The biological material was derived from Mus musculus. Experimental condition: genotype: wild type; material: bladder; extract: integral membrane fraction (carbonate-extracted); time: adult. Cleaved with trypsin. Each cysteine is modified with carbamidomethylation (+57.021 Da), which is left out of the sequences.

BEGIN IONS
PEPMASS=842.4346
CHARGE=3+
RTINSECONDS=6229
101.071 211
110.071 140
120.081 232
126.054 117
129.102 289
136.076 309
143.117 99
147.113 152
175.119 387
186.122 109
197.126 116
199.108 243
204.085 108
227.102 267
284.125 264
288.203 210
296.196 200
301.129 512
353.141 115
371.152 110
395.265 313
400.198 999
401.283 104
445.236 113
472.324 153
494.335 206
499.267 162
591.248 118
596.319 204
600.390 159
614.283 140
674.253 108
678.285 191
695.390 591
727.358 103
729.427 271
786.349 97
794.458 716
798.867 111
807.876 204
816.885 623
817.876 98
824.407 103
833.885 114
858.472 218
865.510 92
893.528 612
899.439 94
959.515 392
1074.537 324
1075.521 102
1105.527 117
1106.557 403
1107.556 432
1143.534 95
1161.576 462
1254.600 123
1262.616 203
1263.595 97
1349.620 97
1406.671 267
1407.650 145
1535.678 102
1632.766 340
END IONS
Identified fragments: y1 = 175.119, y2 = 288.203, y3 = 401.283, y4 = 472.324, y5 = 600.390, y6 = 729.427, y7 = 858.472, y8 = 959.515, y9 = 1074.537, y10 = 1161.576, y11 = 1262.616, y13 = 1406.671, y15 = 1632.766, y15²⁺ = 816.885, b2 = 301.129, b3 = 400.198, b5 = 596.319, b6 = 695.390, b7 = 794.458, b8 = 893.528, y15-H2O²⁺ = 807.876, internal PE-CO = 199.108, internal PE = 227.102, internal PEG = 284.125, internal VPV = 296.196, internal VPVV = 395.265, internal PVVVV = 494.335, Imm-Q = 101.071, Imm-H = 110.071, Imm-Y = 136.076
Best candidate: YHVPVVVVPEGSTSDTQ[Deamidated]EQAILR
Certainty: 0.99
Modifications: deamidation on Q17
Molecular formula: C111H177N29O38
Calculated mass: 2524.2809 Da
Mass error: +0.4 ppm
Cleavages seen: 18 of 22
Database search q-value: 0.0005
Measured neutral mass: 2524.282 Da